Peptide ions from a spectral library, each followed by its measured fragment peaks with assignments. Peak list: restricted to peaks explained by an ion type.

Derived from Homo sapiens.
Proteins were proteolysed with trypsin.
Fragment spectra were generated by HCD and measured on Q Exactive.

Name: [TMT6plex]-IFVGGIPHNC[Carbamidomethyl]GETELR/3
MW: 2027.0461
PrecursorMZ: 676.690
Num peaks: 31
120.081 4 immonium F
158.092 5 y1-NH3
175.119 18 y1
207.124 15 internal-PH-CO
230.170 45 intact tag
231.097 2 internal-ET
235.119 32 internal-PH
252.109 7 internal-HN
271.176 5 y2-NH3
275.081 3 internal-NC[Carbamidomethyl]
288.203 27 y2
315.259 13 a1
343.254 24 b1
349.162 3 internal-PHN
490.323 30 b2
518.293 8 y4
558.249 13 y9++
561.395 4 a3
589.391 11 b3
606.775 8 y10++
646.412 21 b4
703.434 100 b5
704.357 13 y6
755.892 4 b12++
788.523 26 a6
816.517 39 b6
864.387 22 y7
961.406 11 y8-NH3
978.431 48 y8
1115.488 13 y9
1212.542 17 y10
Match confidence: secure

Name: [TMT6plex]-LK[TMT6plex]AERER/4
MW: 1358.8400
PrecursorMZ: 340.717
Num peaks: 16
158.092 9 y1-NH3
175.119 57 y1
230.170 100 intact tag
230.635 26 y3++
286.151 12 y2-H2O
304.162 23 y2
315.259 11 a1
330.674 5 y5++
343.254 17 b1
350.759 54 b2++
386.280 24 b3++
443.236 15 y3-NH3
450.800 14 b4++
500.790 21 y6-NH3++
572.278 15 y4-NH3
643.315 20 y5-NH3
Match confidence: secure

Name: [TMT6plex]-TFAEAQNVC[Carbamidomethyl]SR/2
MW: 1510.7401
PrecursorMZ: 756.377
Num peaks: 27
158.093 5 y1-NH3
175.119 28 y1
230.170 100 intact tag
245.124 7 y2-NH3
262.151 13 y2
303.223 24 a1
331.218 37 b1
405.154 15 y3-NH3
422.180 11 y3
450.290 6 a2
478.286 31 b2
521.252 11 y4
549.324 21 b3
618.264 12 y5-NH3
635.292 6 y5
650.370 13 a4
678.365 57 b4
747.370 15 precursor-H2O++
749.403 34 b5
763.353 6 y6
834.387 32 y7
877.463 26 b6
963.429 20 y8
991.501 32 b7
1034.463 26 y9
1090.565 11 b8
1181.535 34 y10
Match confidence: secure